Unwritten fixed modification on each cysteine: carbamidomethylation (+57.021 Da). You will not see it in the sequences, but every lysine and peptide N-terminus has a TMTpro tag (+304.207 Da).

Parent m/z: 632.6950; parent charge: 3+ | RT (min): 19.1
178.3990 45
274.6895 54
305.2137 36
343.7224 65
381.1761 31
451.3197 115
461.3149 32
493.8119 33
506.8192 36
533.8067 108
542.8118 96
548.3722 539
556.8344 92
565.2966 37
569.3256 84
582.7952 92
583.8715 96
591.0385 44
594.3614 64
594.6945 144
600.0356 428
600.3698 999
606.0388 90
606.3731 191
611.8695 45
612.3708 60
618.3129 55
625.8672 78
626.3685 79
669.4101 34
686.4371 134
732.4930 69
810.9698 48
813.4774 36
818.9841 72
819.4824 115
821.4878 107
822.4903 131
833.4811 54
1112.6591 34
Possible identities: {"RRS(ph)PPADAIPK": "firm"}
Modified residues: phosphorylation on S3; Monoisotopic mass: 1895.0639 Da; Share of listed intensity explained: 46%; Bonds covered: 6 of 10; Source protein: Regulator of chromosome condensation (RCC1, P18754); Residues: 9-19; Protein's organism: Homo sapiens; Precursor neutral mass: 1895.063 Da
Interpreted peaks:
178.3990 45 unknown
274.6895 54 y2²⁺
305.2137 36 whole tag
343.7224 65 b3-H3PO4²⁺
381.1761 31 internal-PPAD
451.3197 115 y1
461.3149 32 b1
493.8119 33 unknown
506.8192 36 unknown
533.8067 108 b7-H3PO4²⁺
542.8118 96 unknown
548.3722 539 y2
556.8344 92 y8²⁺
565.2966 37 internal-PPADAI
569.3256 84 b8-H3PO4²⁺
582.7952 92 b7²⁺
583.8715 96 unknown
591.0385 44 unknown
594.3614 64 unknown
594.6945 144 unknown
600.0356 428 parent-H3PO4³⁺
600.3698 999 unknown
606.0388 90 unknown
606.3731 191 unknown
611.8695 45 unknown
612.3708 60 unknown
618.3129 55 b8²⁺
625.8672 78 b9-H3PO4²⁺
626.3685 79 b9-H3PO4²⁺ isotope
669.4101 34 unknown
686.4371 134 b3-H3PO4
732.4930 69 y4
810.9698 48 unknown
813.4774 36 unknown
818.9841 72 unknown
819.4824 115 unknown
821.4878 107 unknown
822.4903 131 unknown
833.4811 54 unknown
1112.6591 34 y8

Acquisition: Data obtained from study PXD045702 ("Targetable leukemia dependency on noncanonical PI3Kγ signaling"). The sample was obtained from Homo sapiens. Experimental condition: extract: phosphopeptide enrichment (Fe-NTA). Digestion was done with trypsin. Acquired on Orbitrap Fusion Lumos with HCD.